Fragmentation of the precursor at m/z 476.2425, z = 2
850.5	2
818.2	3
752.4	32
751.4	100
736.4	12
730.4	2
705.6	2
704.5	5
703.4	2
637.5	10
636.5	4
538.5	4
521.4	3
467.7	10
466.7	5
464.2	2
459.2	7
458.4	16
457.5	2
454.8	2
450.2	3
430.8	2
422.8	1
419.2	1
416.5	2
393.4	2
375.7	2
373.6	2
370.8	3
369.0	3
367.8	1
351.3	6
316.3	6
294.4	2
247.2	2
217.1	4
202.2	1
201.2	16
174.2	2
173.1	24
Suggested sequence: TVDDAVFGK (confidence 99%)
Modifications: none
Elemental formula: C42H66N10O15
Theoretical neutral mass: 950.4709 Da
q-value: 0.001
Order not shown by the fragments: T1-V2, F7-K9
Fragment matches:
a2	173.1
b2	201.2
b3	316.3
y3	351.3
y4	450.2
precursor-H2O++	467.7
y5	521.4
y6	636.5
b7-H2O	730.4
y7	751.4
y7 iso1	752.4

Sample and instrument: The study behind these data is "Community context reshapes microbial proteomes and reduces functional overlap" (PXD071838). Seven gut bacterial species were grown in YCFA medium with wheat straw fiber or fructose as single cultures, pairwise cultures and four-member consortia to test how community partners reshape each species' proteome. Cell pellets and culture supernatants were profiled by GeLC-MS/MS or fractionated shotgun proteomics. Peptides were generated by digestion with trypsin. Fragmentation used: CID. Low-resolution MS/MS; allow 0.5 m/z on fragment masses.